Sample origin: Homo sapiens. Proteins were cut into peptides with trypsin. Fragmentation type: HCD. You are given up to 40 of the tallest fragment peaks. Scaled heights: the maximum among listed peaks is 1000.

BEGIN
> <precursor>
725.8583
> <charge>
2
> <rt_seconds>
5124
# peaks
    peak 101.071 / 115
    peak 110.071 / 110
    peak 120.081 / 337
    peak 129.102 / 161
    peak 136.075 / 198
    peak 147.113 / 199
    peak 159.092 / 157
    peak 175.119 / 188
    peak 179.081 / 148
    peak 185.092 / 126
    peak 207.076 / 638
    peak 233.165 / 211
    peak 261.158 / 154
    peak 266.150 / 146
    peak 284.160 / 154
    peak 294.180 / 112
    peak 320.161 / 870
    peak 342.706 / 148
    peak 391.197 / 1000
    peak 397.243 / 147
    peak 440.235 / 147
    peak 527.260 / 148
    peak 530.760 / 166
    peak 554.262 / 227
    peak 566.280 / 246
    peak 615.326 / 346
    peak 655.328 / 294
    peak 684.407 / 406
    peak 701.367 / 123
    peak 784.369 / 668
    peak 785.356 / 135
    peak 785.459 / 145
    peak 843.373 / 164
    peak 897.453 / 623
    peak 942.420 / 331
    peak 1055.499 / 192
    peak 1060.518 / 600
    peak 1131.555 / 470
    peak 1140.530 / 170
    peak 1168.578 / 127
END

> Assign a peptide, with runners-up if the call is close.
(+43.01)-YIAYIESQGAHR [firm]

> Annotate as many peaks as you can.
immonium Q = 101.071; immonium H = 110.071; immonium Y = 136.075; y1 = 175.119; a1 = 179.081; b1 = 207.076; b2 = 320.161; b3 = 391.197; y4 = 440.235; y9++ = 530.760; b4 = 554.262; y10++ = 566.280; y6 = 655.328; y7 = 784.369; y8 = 897.453; y9 = 1060.518; y10 = 1131.555

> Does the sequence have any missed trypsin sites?
Zero missed sites.

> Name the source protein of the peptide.
Lysine-specific demethylase 4A (KDM4A, O75164), residues 30 to 41.

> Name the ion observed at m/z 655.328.
The peak at m/z 655.328 is the ion y6, which here means the last 6 residues (SQGAHR), charge 1+.